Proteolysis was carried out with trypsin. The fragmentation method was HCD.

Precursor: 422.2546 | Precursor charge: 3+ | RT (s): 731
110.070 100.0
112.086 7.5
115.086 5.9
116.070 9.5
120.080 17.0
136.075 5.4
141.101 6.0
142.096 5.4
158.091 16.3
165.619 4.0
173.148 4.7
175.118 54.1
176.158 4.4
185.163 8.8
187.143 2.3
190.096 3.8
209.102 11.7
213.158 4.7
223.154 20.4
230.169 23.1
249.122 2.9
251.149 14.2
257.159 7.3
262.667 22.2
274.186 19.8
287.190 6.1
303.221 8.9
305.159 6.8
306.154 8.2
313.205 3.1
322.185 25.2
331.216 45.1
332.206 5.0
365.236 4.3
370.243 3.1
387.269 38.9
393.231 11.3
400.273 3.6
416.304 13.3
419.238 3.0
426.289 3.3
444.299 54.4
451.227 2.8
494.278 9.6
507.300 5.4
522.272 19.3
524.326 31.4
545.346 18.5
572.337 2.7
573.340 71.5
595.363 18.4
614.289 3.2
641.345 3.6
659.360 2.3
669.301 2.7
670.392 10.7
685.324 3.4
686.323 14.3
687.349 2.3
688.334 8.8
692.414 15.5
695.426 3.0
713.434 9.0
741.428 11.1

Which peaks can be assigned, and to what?
175.118 [y1+ +R] | 274.186 [y2+ +V] | 387.269 [y3+ +I] | 524.326 [y4+ +H] | 262.667 [y4++] | 595.363 [y5+ +A] | 692.414 [y6+ +P] | 331.216 [b1+ +[TMT6plex]-T] | 444.299 [b2+ +L] | 573.340 [b3+ +E] | 670.392 [b4+ +P] | 741.428 [b5+ +A] | 158.091 [y1-NH3+] | 257.159 [y2-NH3+] | 370.243 [y3-NH3+] | 507.300 [y4-NH3+] | 426.289 [b2-H2O+] | 303.221 [a1+] | 416.304 [a2+] | 545.346 [a3+] | 713.434 [a5+] | 185.163 [internal IV-CO] | 209.102 [internal AH] | 213.158 [internal IV] | 223.154 [internal HI-CO] | 251.149 [internal HI] | 306.154 [internal PAH] | 322.185 [internal AHI] | 419.238 [internal PAHI] | 110.070 [immonium H] | 112.086 [immonium R-NH3] | 230.169 [intact tag]

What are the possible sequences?
[TMT6plex]-TLEPAHIVR
Confidence: very high
Alternative assignments: n/a